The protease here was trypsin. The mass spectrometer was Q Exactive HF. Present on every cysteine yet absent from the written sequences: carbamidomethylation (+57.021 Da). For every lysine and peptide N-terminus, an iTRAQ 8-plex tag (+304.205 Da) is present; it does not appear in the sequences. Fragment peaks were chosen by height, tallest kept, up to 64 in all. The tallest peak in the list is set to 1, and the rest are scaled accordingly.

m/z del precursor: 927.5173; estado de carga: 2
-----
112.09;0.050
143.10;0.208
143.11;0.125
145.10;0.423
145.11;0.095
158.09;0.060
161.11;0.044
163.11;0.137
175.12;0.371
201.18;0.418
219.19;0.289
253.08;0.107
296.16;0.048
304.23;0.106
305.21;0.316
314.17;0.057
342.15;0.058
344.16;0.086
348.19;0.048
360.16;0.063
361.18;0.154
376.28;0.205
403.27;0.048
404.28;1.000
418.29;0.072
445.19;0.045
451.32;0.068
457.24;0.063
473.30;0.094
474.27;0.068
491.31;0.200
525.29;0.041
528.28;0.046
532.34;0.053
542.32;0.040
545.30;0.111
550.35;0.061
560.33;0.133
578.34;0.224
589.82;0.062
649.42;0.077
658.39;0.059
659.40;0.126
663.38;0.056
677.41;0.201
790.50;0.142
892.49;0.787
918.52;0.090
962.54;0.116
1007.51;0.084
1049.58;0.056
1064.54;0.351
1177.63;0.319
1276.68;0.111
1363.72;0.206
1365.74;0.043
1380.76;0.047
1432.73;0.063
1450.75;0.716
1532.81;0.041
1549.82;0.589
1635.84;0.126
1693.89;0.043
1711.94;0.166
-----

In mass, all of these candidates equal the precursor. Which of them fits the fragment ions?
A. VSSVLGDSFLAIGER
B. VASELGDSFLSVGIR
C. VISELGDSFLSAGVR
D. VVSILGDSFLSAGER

Option: A; peptide: VSSVLGDSFLAIGER. Matched b and y fragment ions: 20 for A, 3 for B, 4 for C and 4 for D.

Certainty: 99%
Fragment annotation: 175.12 y1; 361.18 y3; 474.27 y4; 545.30 y5; 658.39 y6; 892.49 y8; 1007.51 y9; 1064.54 y10; 1177.63 y11; 1276.68 y12; 1363.72 y13; 1450.75 y14; 404.28 b1; 491.31 b2; 578.34 b3; 677.41 b4; 790.50 b5; 962.54 b7; 1049.58 b8; 1380.76 b11; 158.09 y1-NH3; 344.16 y3-NH3; 457.24 y4-NH3; 528.28 y5-NH3; 1432.73 y14-H2O; 473.30 b2-H2O; 560.33 b3-H2O; 659.40 b4-H2O; 376.28 a1; 550.35 a3; 649.42 a4; 918.52 prec-H2O++; 348.19 int(SFL); 112.09 Imm-R-NH3; 305.21 cleaved tag